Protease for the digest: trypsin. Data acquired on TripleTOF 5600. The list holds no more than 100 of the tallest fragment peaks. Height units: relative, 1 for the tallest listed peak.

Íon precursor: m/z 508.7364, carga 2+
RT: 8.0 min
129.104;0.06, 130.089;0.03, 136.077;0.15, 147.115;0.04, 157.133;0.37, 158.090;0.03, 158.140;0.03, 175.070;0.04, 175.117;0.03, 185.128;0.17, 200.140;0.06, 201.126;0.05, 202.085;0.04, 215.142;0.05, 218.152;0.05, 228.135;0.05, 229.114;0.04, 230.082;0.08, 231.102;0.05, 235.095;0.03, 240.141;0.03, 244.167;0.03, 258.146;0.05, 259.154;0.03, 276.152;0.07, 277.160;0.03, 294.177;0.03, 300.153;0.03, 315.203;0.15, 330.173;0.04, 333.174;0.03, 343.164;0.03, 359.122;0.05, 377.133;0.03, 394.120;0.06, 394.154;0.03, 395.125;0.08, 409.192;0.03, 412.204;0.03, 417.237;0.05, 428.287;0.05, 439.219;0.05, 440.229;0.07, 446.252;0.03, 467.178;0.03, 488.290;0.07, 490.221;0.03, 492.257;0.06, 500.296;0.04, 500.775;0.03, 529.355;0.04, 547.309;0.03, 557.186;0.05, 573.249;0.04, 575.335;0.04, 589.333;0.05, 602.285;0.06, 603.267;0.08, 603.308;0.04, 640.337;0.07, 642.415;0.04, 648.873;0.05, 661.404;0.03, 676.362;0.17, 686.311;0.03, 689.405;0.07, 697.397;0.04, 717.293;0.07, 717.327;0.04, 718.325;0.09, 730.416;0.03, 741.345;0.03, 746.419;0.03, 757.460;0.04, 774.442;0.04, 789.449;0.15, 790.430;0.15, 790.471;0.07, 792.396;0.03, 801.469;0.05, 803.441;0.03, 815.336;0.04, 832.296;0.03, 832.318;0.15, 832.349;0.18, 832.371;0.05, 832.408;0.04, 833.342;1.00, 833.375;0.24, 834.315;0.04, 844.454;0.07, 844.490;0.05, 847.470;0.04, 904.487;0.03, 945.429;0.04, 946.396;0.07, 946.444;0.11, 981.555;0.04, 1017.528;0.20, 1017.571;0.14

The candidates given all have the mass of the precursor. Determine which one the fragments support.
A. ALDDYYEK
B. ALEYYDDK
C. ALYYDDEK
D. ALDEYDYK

A, i.e. ALDDYYEK. Number of matched b and y ions: 8 for A, 4 for B, 5 for C and 5 for D.

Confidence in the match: 0.99
Marked peaks:
  147.12 y1
  276.15 y2
  439.22 y3
  602.29 y4
  832.35 y6
  945.43 y7
  185.13 b2
  300.15 b3
  129.10 y1-H2O
  130.09 y1-NH3
  258.15 y2-H2O
  157.13 a2
  136.08 Y immonium